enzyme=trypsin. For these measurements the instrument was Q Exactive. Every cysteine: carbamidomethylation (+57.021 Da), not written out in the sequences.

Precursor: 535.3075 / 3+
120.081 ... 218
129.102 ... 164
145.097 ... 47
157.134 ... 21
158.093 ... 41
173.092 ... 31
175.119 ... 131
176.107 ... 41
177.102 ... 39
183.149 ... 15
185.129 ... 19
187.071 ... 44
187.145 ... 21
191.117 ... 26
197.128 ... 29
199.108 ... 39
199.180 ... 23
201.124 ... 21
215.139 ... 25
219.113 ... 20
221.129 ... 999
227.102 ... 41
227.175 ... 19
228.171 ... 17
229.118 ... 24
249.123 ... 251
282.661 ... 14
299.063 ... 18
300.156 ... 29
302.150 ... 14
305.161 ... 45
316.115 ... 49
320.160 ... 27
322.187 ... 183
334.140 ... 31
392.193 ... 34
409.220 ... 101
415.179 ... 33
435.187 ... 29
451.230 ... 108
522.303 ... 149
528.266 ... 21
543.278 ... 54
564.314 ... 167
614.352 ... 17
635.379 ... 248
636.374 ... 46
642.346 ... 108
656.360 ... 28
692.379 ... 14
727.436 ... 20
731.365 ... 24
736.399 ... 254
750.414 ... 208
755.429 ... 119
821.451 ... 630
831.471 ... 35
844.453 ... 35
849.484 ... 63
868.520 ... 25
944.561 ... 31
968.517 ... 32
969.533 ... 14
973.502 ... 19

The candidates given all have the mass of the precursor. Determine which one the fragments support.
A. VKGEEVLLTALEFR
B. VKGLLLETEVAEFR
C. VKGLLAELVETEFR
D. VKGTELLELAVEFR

VKGEEVLLTALEFR (A). Ion types: b and y; matched: 12 for A, 4 for B, 4 for C and 4 for D.

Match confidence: 99%
Interpreted peaks:
m/z 120.08: imm(F)
m/z 158.09: y1-NH3
m/z 175.12: y1
m/z 199.11: b4-NH3(2+)
m/z 228.17: b2
m/z 282.66: y4(2+)
m/z 305.16: y2-NH3
m/z 316.12: int. GEE
m/z 322.19: y2
m/z 415.18: int. GEEV
m/z 451.23: y3
m/z 543.28: b5
m/z 564.31: y4
m/z 614.35: a6
m/z 642.35: b6
m/z 727.44: a7
m/z 736.40: y6
m/z 755.43: b7
m/z 831.47: y7-H2O
m/z 849.48: y7
m/z 868.52: b8
m/z 944.56: y8-H2O
Further peaks fit a co-eluting peptide: TFADLLSFR, 2+, precursor 535.29. Ions: b2 249.12, b3 320.16, y3 409.22, b4 435.19, y4 522.30, y6 750.41, y7 821.45, y8 968.52